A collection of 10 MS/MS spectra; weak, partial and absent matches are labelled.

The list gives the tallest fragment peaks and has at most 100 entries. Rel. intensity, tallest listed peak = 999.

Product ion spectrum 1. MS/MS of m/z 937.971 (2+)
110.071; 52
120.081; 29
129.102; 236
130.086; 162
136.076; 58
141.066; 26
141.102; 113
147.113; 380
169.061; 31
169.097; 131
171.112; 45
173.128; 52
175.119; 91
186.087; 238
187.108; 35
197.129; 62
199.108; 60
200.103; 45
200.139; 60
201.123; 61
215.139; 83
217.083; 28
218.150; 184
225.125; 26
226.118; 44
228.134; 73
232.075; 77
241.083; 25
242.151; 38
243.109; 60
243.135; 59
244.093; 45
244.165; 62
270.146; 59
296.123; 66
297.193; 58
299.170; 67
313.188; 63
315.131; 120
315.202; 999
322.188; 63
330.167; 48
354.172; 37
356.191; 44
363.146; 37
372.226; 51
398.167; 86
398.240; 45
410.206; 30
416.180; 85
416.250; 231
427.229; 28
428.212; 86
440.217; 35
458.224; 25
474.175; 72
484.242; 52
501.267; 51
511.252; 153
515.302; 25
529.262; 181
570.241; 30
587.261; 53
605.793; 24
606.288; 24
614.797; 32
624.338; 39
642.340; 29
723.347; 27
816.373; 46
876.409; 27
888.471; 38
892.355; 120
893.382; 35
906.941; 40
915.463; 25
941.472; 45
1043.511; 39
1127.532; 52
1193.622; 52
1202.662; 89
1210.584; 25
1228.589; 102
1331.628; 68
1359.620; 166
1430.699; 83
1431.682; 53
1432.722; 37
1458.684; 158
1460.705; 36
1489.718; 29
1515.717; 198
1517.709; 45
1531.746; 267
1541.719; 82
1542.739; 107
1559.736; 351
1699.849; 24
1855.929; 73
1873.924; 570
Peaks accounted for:
  315.202 y3
  1873.924 precursor
  147.113 y1
  1559.736 b14
  1531.746 a14
  186.087 b2
  129.102 y1-H2O
  416.250 y4
  218.150 y2
  1359.620 b12
  130.086 y1-NH3
  1458.684 b13
  169.097 internal PA
  141.102 internal PA-CO
  1228.589 b11
  1202.662 y11
  428.212 b4
  215.139 internal IE-CO
  1430.699 a13
  1541.719 b14-H2O
  228.134 internal NI
  1331.628 a12
  299.170 b3
  201.123 y2-NH3
  199.108 internal TP
  200.139 y2-H2O
  243.135 internal IE
  270.146 internal TPA
  297.193 y3-H2O
  1127.532 b10
  398.240 y4-H2O
  941.472 b8
  171.112 internal TP-CO
  614.797 b11^2+
  169.061 b2-NH3
  410.206 b4-H2O
  225.125 internal IE-H2O
  915.463 y9-H2O
  605.793 b11-H2O^2+
Likeliest peptide: ANIEEDLRGETMVTPAK at M+1 [99%]
Formula: C78H132N22O29S | Monoisotopic mass: 1872.9251 Da | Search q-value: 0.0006 | Neutral mass: 1873.927 Da (M+1 peak)

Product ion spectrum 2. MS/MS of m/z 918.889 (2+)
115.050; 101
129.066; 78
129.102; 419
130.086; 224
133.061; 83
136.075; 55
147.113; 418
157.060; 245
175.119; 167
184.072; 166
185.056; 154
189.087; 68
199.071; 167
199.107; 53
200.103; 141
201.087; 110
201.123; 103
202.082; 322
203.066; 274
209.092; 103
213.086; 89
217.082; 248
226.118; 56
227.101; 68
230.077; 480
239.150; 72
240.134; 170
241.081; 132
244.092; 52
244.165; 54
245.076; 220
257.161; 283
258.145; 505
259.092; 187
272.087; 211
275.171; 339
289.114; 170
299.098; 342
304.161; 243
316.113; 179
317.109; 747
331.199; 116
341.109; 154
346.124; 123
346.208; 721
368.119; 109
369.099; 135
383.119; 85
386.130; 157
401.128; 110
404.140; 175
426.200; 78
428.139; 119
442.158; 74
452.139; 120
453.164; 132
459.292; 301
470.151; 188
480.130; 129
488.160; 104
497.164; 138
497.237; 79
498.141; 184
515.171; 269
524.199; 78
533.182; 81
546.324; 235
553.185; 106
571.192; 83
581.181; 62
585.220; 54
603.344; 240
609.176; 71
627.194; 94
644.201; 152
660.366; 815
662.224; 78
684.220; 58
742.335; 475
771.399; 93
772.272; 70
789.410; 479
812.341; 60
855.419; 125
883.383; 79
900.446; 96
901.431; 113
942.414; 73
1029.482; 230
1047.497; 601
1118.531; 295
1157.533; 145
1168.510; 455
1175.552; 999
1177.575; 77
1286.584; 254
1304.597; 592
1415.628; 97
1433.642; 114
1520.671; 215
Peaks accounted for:
  1175.552 y12
  660.366 y7
  317.109 b3
  346.208 y3
  1047.497 y10
  1304.597 y13
  258.145 y2-NH3
  230.077 internal NN[+0.9840]
  789.410 y8
  129.102 y1-H2O
  147.113 y1
  299.098 b3-H2O
  275.171 y2
  202.082 b2
  459.292 y4
  1118.531 y11
  257.161 y2-H2O
  203.066 internal N[+0.9840]S
  515.171 b5-H2O
  1286.584 y13-H2O
  217.082 internal SE
  603.344 y6
  546.324 y5
  1029.482 y10-H2O
  130.086 y1-NH3
  1520.671 y15
  259.092 internal EE
  316.113 internal EEG
  404.140 b4
  289.114 a3
  199.071 internal SE-H2O
  184.072 b2-H2O
  386.130 b4-H2O
  185.056 b2-NH3
  1157.533 y12-H2O
  200.103 internal AQ
  241.081 internal EE-H2O
  346.124 internal SEE
  1433.642 y14
  901.431 y9-NH3
  201.087 internal AE
  201.123 internal SL
  115.050 internal GG
  1415.628 y14-H2O
  900.446 y9-H2O
  771.399 y8-H2O
  533.182 b5
  662.224 b6
  129.066 internal GA
  772.272 b8-H2O
  189.087 internal SE-CO
  244.092 internal EGG
Likeliest peptide: SNN[+0.9840]SEEGAEEEGGSLAQK [70%] or SN[+0.9840]NSEEGAEEEGGSLAQK [25%]
Neutral mass: 1835.763 Da

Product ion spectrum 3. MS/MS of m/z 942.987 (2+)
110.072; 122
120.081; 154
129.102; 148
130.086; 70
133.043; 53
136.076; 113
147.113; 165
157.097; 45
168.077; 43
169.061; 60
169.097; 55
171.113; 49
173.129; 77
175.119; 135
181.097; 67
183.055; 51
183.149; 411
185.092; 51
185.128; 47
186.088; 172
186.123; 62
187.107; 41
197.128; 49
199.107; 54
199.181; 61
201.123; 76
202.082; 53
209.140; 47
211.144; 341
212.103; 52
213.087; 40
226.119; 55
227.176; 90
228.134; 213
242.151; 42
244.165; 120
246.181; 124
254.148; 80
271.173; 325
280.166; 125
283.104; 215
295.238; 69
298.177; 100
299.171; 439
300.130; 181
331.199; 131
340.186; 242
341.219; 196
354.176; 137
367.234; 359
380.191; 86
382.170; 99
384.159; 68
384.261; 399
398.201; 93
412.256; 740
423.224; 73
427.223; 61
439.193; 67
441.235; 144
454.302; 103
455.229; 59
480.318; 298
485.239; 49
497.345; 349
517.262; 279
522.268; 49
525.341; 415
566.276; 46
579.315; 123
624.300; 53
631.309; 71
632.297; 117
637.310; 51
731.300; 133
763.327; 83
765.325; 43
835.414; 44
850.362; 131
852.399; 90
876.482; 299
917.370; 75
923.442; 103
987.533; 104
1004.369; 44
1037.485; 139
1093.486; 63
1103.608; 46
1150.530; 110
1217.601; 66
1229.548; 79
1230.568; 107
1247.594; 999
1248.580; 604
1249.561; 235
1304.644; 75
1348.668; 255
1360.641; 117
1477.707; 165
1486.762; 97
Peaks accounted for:
  412.256 b5
  299.171 b4
  525.341 b6
  384.261 a5
  497.345 a6
  517.262 y5
  228.134 internal GGL
  341.219 internal GGLL
  186.088 internal AGG
  147.113 y1
  129.102 y1-H2O
  331.199 y3
  850.362 y8
  244.165 y2
  632.297 y6
  1360.641 y14
  398.201 internal PGGSV
  763.327 y7
  1229.548 y13-H2O
  130.086 y1-NH3
  1093.486 y11
  202.082 internal GGS
  212.103 internal PGG
  485.239 internal PGGSVS
  185.128 b2
  242.151 b3
Likeliest peptide: IAGGLLLPGGSVSMDGESPK [99%]
Formula: C81H137N21O28S | Monoisotopic mass: 1883.9663 Da | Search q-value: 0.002 | Neutral mass: 1883.959 Da

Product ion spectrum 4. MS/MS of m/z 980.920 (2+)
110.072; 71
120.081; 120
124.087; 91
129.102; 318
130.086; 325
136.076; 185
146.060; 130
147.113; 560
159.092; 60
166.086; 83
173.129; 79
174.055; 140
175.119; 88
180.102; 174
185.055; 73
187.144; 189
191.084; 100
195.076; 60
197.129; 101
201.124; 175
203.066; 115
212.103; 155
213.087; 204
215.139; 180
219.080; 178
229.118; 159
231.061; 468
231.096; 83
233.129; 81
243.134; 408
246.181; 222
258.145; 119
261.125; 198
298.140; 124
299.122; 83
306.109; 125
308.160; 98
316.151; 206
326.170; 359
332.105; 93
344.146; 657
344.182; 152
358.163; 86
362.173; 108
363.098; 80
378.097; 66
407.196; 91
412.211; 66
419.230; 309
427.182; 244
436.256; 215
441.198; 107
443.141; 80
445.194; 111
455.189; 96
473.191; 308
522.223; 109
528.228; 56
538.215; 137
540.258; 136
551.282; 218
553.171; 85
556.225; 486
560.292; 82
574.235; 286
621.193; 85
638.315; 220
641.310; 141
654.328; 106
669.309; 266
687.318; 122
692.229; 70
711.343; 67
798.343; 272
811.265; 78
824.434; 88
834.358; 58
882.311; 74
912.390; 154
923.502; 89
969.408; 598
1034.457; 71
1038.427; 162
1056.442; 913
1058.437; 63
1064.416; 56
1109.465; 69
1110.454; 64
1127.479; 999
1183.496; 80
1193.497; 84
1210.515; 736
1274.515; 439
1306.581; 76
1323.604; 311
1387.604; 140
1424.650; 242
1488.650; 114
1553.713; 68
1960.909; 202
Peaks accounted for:
  1127.479 y10
  1056.442 y9
  1210.515 y11-CH4SO
  344.146 b3
  969.408 y8
  147.113 y1
  556.225 b5-H2O
  231.061 b2
  1274.515 y11
  243.134 internal LE
  326.170 internal LET-H2O
  130.086 y1-NH3
  129.102 y1-H2O
  1323.604 y12-CH4SO
  419.230 y3-NH3
  473.191 b4
  574.235 b5
  798.343 y6
  669.309 b6-H2O
  1424.650 y13-CH4SO
  246.181 y2
  638.315 y5
  551.282 y4
  436.256 y3
  316.151 a3
  213.087 internal ET-H2O
  261.125 internal LM[+15.9949]
  187.144 internal TL-CO
  215.139 internal TL
  219.080 internal M[+15.9949]A
  201.124 internal DL-CO
  1038.427 y9-H2O
  229.118 internal DL
  912.390 y7
  344.182 internal LET
  1387.604 y12
  306.109 internal DW[+3.9949]
  687.318 b6
  203.066 a2
  1488.650 y13
  445.194 a4
  362.173 internal TLM[+15.9949]
  197.129 internal TL-H2O
  191.084 internal M[+15.9949]A-CO
  332.105 internal GNC[+57.0215]
  358.163 internal DLE
  553.171 internal C[+57.0215]SDW[+3.9949]
  231.096 internal ET
  363.098 internal C[+57.0215]SD
  1109.465 y10-H2O
  1110.454 y10-NH3
  159.092 imm. W
  834.358 b7
Likeliest peptide: DDLETLM[+15.9949]ASGNC[+57.0215]SDW[+3.9949]VK [90%]
Formula: C79H125N21O33S2 | Monoisotopic mass: 1959.8190 Da | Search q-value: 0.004 | Neutral mass: 1959.825 Da

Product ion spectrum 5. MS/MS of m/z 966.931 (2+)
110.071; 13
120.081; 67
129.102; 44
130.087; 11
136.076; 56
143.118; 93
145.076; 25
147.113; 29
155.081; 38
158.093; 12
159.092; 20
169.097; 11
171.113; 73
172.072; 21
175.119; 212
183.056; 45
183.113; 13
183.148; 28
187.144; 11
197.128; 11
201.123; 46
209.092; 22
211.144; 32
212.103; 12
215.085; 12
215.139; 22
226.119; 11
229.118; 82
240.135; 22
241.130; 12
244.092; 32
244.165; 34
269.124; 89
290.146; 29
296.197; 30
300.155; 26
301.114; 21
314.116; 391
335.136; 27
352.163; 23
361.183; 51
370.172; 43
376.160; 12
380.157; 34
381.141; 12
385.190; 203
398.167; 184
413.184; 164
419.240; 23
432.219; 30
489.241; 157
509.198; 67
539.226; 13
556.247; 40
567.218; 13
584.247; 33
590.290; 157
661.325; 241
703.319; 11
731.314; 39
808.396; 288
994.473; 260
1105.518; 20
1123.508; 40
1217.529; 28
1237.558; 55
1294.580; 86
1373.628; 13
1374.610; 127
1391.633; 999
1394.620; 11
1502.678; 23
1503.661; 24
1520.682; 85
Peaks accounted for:
  1391.633 y13
  314.116 b3
  808.396 y8
  994.473 y9
  661.325 y7
  175.119 y1
  385.190 a4
  398.167 internal EPGN
  413.184 b4
  489.241 y5
  590.290 y6
  1374.610 y13-NH3
  143.118 internal VA-CO
  269.124 internal PGN
  1294.580 y12
  1520.682 y14
  229.118 internal VE
  171.113 internal VA
  120.081 imm. F
  1237.558 y11
  361.183 y3
  201.123 internal VE-CO
  1123.508 y10
  731.314 internal PGNEWF
  155.081 internal PG
  584.247 internal PGNEW
  244.092 internal NE
  432.219 y4
  290.146 y2
  300.155 internal AVE
  1503.661 y14-NH3
  1502.678 y14-H2O
  172.072 internal GN
  301.114 internal GNE
  159.092 imm. W
  1373.628 y13-H2O
  215.085 a2
  158.093 y1-NH3
Likeliest peptide: C[+39.9949]VAVEPGNEWFATGAADR [70%]
Neutral mass: 1931.847 Da

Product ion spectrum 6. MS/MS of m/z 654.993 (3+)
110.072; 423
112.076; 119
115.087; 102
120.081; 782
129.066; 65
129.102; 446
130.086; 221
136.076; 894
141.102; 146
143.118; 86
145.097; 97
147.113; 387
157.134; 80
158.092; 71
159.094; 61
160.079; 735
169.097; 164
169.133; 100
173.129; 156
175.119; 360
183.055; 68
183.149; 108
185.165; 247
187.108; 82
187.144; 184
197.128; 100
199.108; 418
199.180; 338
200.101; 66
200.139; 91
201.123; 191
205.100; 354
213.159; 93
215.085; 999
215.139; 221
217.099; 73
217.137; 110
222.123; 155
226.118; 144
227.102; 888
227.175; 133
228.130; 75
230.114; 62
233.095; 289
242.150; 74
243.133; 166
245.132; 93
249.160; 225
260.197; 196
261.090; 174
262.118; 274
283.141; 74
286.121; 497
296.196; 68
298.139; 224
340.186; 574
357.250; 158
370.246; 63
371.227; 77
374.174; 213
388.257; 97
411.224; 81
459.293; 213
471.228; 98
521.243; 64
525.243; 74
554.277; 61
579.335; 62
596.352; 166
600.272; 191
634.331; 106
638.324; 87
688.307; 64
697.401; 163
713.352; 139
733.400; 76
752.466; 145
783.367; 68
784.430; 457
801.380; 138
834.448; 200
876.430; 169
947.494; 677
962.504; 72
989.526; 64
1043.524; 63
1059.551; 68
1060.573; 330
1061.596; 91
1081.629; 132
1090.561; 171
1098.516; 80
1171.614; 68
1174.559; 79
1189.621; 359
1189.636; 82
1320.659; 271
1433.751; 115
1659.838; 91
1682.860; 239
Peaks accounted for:
  215.085 b2-H2O
  136.076 imm. Y
  947.494 y8
  340.186 internal PEL
  286.121 b3-H2O
  784.430 y7
  129.102 y1-H2O
  110.072 imm. H
  147.113 y1
  1189.621 y10
  205.100 a2
  1060.573 y9
  233.095 b2
  1320.659 y11
  298.139 internal APE
  130.086 y1-NH3
  459.293 y4
  374.174 internal ELM
  260.197 y2
  600.272 internal PELME
  596.352 y5
  697.401 y6
  713.352 internal PELMEL
  1433.751 y12
  471.228 internal PELM
  388.257 y3
  1659.838 y14
  411.224 internal APEL
  371.227 y3-NH3
  1171.614 y10-H2O
  370.246 y3-H2O
Likeliest peptide: MTAPELMELYSTHAQLK [99%]
Formula: C86H139N21O27S2 | Monoisotopic mass: 1961.9591 Da | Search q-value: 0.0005 | Neutral mass: 1961.957 Da

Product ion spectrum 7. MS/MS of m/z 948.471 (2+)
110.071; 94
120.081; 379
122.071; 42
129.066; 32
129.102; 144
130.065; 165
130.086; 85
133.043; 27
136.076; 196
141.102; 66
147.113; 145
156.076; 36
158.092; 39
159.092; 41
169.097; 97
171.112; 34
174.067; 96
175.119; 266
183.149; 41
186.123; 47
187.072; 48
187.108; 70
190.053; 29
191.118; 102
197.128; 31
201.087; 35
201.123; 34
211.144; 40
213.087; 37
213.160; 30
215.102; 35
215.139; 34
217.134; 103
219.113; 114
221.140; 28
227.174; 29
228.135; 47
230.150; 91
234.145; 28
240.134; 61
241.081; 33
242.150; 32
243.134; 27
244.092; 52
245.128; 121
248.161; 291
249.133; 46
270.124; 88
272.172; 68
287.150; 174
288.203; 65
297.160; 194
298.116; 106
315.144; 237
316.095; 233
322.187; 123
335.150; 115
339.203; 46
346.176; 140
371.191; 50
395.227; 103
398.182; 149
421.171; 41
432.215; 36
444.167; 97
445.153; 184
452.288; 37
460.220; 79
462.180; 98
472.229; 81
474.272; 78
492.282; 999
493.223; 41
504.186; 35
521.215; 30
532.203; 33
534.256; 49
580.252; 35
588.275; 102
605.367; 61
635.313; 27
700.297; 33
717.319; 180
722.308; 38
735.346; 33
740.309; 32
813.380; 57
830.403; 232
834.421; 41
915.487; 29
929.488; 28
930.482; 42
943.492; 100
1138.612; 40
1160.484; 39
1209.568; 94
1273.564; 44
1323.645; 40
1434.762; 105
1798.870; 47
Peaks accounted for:
  492.282 y4
  120.081 imm. F
  248.161 y2
  315.144 b2
  136.076 imm. Y
  445.153 b3-NH3
  717.319 internal PAQYQE
  287.150 a2
  398.182 b3-CH4SO
  147.113 y1
  129.102 y1-H2O
  346.176 internal PFT
  245.128 internal PF
  298.116 b2-NH3
  1434.762 y12
  395.227 y3
  217.134 internal PF-CO
  588.275 internal PAQYQ
  462.180 b3
  169.097 internal PA
  444.167 b3-H2O
  230.150 y2-H2O
  130.086 y1-NH3
  460.220 internal PAQY
  474.272 y4-H2O
  141.102 internal PA-CO
  605.367 y5
  371.191 internal QEL
  534.256 internal YQEL
  1273.564 b10-H2O
  421.171 internal YQE
  183.149 internal IP-CO
  159.092 imm. W
  211.144 internal IP
  1138.612 y9
  1160.484 b9-H2O
  215.139 internal EL-CO
  227.174 internal LI
  243.134 internal EL
Likeliest peptide: QWM[+15.9949]PAQYQELIPFTK [99%]
Formula: C89H130N20O24S | Monoisotopic mass: 1894.9288 Da | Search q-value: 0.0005 | Neutral mass: 1894.927 Da

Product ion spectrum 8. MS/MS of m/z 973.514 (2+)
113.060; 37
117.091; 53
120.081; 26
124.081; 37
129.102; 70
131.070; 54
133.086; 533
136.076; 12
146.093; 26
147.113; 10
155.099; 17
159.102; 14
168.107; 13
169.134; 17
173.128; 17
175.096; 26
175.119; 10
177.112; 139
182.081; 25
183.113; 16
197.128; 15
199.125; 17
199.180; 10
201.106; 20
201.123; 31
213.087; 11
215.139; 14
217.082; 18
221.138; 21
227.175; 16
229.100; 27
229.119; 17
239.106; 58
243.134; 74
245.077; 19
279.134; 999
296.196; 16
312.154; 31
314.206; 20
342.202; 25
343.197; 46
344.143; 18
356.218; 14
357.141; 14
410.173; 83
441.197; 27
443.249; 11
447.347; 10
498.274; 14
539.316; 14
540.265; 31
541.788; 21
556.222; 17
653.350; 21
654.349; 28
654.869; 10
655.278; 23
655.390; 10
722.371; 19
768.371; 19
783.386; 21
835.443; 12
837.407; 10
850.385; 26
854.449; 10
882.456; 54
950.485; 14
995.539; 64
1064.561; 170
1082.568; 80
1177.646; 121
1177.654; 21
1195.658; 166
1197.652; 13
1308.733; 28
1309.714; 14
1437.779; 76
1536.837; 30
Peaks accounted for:
  279.134 y2
  1064.561 y9
  1195.658 b11
  1177.646 b11-H2O
  410.173 y3
  1082.568 b10
  1437.779 b13
  243.134 internal LE
  995.539 b9
  882.456 b8
  343.197 b3
  201.123 internal LS
  312.154 internal VDP
  540.265 internal PVDEV
  1536.837 b14
  1308.733 b12
  654.349 b6
  441.197 internal PVDE
  229.100 internal MP
  342.202 internal EVL
  182.081 y1
  653.350 internal PVDEVL
  541.788 b10^2+
  783.386 b7
  314.206 internal LSL
  201.106 internal MP-CO
  245.077 internal DE
  217.082 internal DE-CO
  344.143 internal VDE
  229.119 internal EV
  173.128 internal LS-CO
  169.134 internal PV-CO
  227.175 internal LL
  296.196 internal LSL-H2O
  183.113 internal LS-H2O
  197.128 internal PV
  215.139 internal LE-CO
  356.218 internal LLE
  539.316 b5
  498.274 b9^2+
  136.076 imm. Y
  443.249 internal SLLE
  213.087 internal DP
  654.869 b12^2+
  199.180 internal LL-CO
Likeliest peptide: KVDPVDEVLSLLEVMPY [99%]
Formula: C89H144N18O28S | Monoisotopic mass: 1945.0118 Da | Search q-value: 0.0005 | Source protein: Nuclear valosin-containing protein-like (LOC118267430, A0A2H1WAY0) | Neutral mass: 1945.013 Da

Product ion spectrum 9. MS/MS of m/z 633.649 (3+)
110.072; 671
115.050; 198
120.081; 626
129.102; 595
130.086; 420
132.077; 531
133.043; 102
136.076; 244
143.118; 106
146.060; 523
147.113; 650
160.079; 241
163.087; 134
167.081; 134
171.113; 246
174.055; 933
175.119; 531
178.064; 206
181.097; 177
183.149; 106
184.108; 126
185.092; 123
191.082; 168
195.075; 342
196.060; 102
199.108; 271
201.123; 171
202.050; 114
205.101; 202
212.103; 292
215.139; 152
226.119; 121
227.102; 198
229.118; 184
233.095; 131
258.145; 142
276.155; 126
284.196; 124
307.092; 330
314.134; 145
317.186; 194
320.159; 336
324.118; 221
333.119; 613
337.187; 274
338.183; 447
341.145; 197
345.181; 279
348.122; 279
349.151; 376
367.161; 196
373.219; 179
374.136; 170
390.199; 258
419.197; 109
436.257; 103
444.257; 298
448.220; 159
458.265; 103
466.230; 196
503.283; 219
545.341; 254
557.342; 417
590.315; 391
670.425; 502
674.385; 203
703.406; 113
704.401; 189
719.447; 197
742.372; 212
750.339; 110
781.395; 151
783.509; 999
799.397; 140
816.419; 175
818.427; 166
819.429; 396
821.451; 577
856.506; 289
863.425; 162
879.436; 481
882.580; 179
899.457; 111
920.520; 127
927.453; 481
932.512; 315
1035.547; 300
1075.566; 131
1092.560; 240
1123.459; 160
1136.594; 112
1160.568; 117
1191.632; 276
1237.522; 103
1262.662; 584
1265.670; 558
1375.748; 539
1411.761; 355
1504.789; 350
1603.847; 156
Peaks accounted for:
  110.072 imm. H
  147.113 y1
  129.102 y1-H2O
  130.086 y1-NH3
  1411.761 y12
  195.075 b2-NH3
  320.159 y2-NH3
  212.103 b2
  856.506 y7
  337.187 y2
  324.118 b3-NH3
  719.447 y6
  341.145 b3
  184.108 a2
  436.257 y3
  1237.522 b11
Likeliest peptide: NPEM[+15.9949]PTDIEHGILVW[+3.9949]K [90%]
Formula: C84H131N21O27S | Monoisotopic mass: 1897.9244 Da | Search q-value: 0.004 | Neutral mass: 1897.925 Da

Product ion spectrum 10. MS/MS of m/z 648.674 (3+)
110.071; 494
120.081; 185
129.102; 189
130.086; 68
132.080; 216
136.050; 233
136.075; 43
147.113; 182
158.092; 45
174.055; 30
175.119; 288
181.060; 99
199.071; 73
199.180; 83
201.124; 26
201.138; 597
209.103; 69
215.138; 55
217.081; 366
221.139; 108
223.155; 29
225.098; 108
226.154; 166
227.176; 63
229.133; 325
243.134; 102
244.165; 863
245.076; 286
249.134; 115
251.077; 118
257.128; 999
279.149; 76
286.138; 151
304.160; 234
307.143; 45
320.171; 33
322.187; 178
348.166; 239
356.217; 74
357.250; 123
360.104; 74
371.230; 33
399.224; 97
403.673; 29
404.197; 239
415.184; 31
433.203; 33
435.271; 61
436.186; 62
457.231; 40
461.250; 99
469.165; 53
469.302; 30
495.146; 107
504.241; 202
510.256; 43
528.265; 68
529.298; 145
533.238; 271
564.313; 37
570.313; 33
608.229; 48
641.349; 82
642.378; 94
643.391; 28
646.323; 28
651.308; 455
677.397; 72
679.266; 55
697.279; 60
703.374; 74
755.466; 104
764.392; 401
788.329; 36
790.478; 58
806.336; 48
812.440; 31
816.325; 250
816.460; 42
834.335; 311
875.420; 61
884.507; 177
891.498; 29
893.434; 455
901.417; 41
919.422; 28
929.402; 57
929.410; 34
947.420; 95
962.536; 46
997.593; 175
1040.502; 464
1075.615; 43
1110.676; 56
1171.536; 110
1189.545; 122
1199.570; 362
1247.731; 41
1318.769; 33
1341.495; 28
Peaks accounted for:
  244.165 y2
  110.071 imm. H
  217.081 a2
  834.335 b7
  245.076 b2
  816.325 b7-H2O
  129.102 y1-H2O
  147.113 y1
  322.187 internal LAH
  884.507 y8
  997.593 y9
  226.154 y2-H2O
  286.138 internal LGD
  529.298 y5
  357.250 y3
  1189.545 b10
  1171.536 b10-H2O
  495.146 b4-H2O
  755.466 y7
  399.224 internal LLGD
  947.420 b8
  642.378 y6
  356.217 internal IIE
  360.104 b3
  130.086 y1-NH3
  435.271 internal LAHI
  697.279 b6
  1110.676 y10
  679.266 b6-H2O
  806.336 a7
  608.229 b5-H2O
  1247.731 y11
  929.410 b8-H2O
  1318.769 y12
  469.302 internal IIEL
  919.422 a8
Likeliest peptide: DEDH[+15.9949]LAHIIELLGDIPK [75%]
Neutral mass: 1943.000 Da

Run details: Species in the dataset: Spodoptera frugiperda and Trichoplusia ni. Digestion protease: trypsin. Charge deconvolution was applied to those fragments whose charge was readable.